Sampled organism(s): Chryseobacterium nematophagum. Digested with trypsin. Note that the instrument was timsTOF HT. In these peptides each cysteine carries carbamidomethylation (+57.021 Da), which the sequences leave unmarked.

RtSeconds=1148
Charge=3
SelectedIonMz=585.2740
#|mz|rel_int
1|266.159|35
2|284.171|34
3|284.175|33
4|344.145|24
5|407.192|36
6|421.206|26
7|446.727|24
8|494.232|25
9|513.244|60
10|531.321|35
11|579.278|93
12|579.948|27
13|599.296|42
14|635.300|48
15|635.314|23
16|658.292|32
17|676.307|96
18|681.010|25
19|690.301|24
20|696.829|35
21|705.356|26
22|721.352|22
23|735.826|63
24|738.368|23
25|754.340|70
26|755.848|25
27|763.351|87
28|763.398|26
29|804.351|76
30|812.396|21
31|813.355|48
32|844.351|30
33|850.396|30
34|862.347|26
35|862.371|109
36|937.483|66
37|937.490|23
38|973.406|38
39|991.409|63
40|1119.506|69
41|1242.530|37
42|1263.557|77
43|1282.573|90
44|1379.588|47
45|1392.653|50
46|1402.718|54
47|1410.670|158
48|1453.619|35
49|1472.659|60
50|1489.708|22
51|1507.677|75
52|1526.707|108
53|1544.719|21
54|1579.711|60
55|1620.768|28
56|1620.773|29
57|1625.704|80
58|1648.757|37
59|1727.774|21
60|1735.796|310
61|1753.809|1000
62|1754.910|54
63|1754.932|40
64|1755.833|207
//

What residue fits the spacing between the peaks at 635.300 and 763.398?
The interval measures 128.098 and matches lysine (K), residue mass 128.095.

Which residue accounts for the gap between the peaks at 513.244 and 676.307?
Subtraction gives 163.063, which matches the residue mass of tyrosine (Y) (163.063).

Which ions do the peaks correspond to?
{"y(2) +HK": 284.171, "y(4) +ND": 513.244, "y(5) +Y": 676.307, "y(7) +GE": 862.371, "y(8) +E": 991.409, "y(9) +K": 1119.506, "y(10) +Y": 1282.573, "y(11) +K": 1410.670, "y(12) 2+ +D": 763.351, "b(3) +DLD": 344.145, "b(5) +KY": 635.300, "b(6) +K": 763.398, "b(7) 2+ +E": 446.727, "b(12) 2+": 735.826, "b(13) 2+ +H": 804.351, "y(5)-H2O": 658.292, "y(7)-H2O": 844.351, "y(8)-H2O": 973.406, "y(11)-H2O": 1392.653, "y(11)-H2O 2+": 696.829, "y(12)-H2O": 1507.677, "y(12)-H2O 2+": 754.340, "y(13)-H2O": 1620.768, "b(12)-NH3": 1453.619, "p-H2O 3+": 579.278, "p": 1753.809, "internal-DKY": 407.192}

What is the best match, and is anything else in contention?
DLDKYKEGEYNDHK (very high)

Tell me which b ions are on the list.
b3, b5, b6, b7, b12 and b13.